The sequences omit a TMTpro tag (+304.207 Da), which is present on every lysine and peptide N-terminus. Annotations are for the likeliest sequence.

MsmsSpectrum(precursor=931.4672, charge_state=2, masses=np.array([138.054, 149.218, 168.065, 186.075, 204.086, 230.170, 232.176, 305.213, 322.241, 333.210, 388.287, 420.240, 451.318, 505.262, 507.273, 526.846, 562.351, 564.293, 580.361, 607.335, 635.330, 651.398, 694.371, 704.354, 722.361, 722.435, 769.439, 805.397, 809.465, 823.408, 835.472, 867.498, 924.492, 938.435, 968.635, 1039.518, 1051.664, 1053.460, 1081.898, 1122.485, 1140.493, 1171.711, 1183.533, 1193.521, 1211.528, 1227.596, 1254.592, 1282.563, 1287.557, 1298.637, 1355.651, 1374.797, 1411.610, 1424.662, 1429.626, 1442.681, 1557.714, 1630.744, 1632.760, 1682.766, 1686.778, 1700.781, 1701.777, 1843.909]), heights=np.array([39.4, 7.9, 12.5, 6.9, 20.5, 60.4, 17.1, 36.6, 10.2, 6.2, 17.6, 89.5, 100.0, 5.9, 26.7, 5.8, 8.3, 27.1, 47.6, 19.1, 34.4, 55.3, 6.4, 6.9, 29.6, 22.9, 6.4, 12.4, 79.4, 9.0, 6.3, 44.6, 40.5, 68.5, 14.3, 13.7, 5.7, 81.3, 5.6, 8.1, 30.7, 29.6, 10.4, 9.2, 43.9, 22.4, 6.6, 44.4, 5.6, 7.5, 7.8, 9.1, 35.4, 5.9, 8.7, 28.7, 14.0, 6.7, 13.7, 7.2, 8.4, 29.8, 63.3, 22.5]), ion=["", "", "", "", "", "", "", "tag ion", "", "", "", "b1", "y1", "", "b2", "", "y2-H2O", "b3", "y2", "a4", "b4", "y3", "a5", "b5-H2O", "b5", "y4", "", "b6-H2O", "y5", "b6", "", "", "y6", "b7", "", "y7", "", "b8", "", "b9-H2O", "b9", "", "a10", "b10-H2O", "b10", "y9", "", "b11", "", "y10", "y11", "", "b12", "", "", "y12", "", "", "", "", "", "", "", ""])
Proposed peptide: DSGASTDDSAAEK [99%]
Modified residues: only the fixed ones | Organism: Mus musculus | Observed mass: 1860.920 Da | Order not shown by the fragments: none

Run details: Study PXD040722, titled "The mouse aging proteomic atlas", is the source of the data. Derived from Mus musculus. Sample details: strain: C57BL/6J; genotype: wild type; mixed in run: ages 6, 15, 24 and 30 months. The protein sample was treated with trypsin for digestion. The spectra were recorded on Orbitrap Fusion Lumos.